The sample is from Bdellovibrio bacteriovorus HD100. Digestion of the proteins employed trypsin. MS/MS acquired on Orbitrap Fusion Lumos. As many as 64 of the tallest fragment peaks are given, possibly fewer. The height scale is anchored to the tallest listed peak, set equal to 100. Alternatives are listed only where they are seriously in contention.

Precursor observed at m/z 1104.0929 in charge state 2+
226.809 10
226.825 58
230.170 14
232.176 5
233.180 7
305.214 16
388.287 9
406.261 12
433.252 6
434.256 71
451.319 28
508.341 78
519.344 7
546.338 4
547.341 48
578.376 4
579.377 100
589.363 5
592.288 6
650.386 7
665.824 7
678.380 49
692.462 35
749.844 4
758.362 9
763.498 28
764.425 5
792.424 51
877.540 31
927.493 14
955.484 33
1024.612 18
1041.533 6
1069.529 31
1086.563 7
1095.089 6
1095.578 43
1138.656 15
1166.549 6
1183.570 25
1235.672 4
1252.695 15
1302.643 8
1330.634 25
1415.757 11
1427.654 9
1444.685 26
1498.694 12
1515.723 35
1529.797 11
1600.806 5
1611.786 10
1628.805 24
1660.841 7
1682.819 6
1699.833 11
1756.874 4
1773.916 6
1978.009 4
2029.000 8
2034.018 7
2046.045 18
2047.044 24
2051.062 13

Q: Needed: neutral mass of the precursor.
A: Neutral mass = 2 × (m/z − 1.00728) = 2206.171 Da.

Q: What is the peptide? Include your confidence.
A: [TMTpro]-ELMNYNNFNAIAGK[TMTpro]
Conf.: very strong

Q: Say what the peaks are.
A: intact tag = 305.21; a1+ = 406.26; b1+ = 434.26; y1+ = 451.32; y2+ = 508.34; a2+ = 519.34; b2+ = 547.34; y3+ = 579.38; a3+ = 650.39; b3+ = 678.38; y4+ = 692.46; y5+ = 763.50; a4+ = 764.43; b4+ = 792.42; y6+ = 877.54; a5+ = 927.49; b5+ = 955.48; y7+ = 1024.61; a6+ = 1041.53; b6+ = 1069.53; precursor-H2O++ = 1095.09; precursor-NH3++ = 1095.58; y8+ = 1138.66; b7-NH3+ = 1166.55; b7+ = 1183.57; y9-NH3+ = 1235.67; y9+ = 1252.70; a8+ = 1302.64; b8+ = 1330.63; y10+ = 1415.76; b9-NH3+ = 1427.65; b9+ = 1444.69; b10-NH3+ = 1498.69; b10+ = 1515.72; y11+ = 1529.80; a11+ = 1600.81; b11-NH3+ = 1611.79; b11+ = 1628.81; y12+ = 1660.84; b12-NH3+ = 1682.82; b12+ = 1699.83; b13+ = 1756.87; y13+ = 1773.92

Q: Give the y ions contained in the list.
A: y1, y2, y3, y4, y5, y6, y7, y8, y9, y10, y11, y12 and y13.

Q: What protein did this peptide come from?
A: Uncharacterized protein (Bd2058, Q6MLF3), residues 151 to 164.